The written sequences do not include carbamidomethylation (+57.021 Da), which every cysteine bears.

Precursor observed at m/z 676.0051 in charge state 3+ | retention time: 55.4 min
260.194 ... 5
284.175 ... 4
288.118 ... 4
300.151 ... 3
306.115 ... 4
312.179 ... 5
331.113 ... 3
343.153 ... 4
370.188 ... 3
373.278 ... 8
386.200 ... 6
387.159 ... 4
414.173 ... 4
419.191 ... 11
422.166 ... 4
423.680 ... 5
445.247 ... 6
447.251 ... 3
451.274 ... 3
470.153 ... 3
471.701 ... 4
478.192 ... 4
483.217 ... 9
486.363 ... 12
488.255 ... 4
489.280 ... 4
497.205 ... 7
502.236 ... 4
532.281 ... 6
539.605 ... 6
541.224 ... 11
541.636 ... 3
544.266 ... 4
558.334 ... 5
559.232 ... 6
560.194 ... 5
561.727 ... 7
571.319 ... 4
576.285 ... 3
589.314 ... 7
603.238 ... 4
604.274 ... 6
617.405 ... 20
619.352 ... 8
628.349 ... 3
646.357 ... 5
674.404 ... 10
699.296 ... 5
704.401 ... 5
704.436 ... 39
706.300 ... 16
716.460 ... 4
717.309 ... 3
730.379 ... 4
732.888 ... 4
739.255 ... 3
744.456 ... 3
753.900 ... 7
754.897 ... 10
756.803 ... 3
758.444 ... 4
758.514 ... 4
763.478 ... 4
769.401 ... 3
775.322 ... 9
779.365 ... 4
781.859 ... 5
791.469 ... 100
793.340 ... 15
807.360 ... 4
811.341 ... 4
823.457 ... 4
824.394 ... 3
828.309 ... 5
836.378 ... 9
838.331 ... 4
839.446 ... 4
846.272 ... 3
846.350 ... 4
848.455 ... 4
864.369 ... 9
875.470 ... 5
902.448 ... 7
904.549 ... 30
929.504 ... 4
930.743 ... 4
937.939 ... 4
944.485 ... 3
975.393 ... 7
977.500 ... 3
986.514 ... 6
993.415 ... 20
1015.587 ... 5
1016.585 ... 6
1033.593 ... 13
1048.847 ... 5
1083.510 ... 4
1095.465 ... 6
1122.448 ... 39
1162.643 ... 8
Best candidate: GEDKEFSAEEISSMILIK, near certain, 99%
Monoisotopic mass: 2024.9976 Da | Error: -2.0 ppm | Matched intensity: 57% | Backbone bonds with an ion: 12 of 17 | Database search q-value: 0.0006 | Taxon: Arabidopsis thaliana | Precursor neutral mass: 2024.993 Da
What each peak is: 260.194 (y2+), 288.118 (internal-SAE), 373.278 (y3+), 419.191 (internal-ISSM), 423.680 (b8-H2O++), 445.247 (internal-SMIL), 486.363 (y4+), 497.205 (b9++), 541.224 (b5-H2O+), 559.232 (b5+), 561.727 (b10++), 617.405 (y5+), 704.436 (y6+), 706.300 (b6+), 775.322 (b7-H2O+), 791.469 (y7+), 793.340 (b7+), 836.378 (a8+), 846.350 (b8-H2O+), 864.369 (b8+), 904.549 (y8+), 975.393 (b9-H2O+), 993.415 (b9+), 1015.587 (y9-H2O+), 1016.585 (y9-NH3+), 1033.593 (y9+), 1122.448 (b10+), 1162.643 (y10+)

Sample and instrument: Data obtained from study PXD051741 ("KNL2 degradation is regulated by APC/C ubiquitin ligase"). The sample originates from Arabidopsis thaliana. Experimental condition: extract: IgG bead affinity purification, in-gel tryptic digest. The digesting enzyme was trypsin. The instrument was maXis.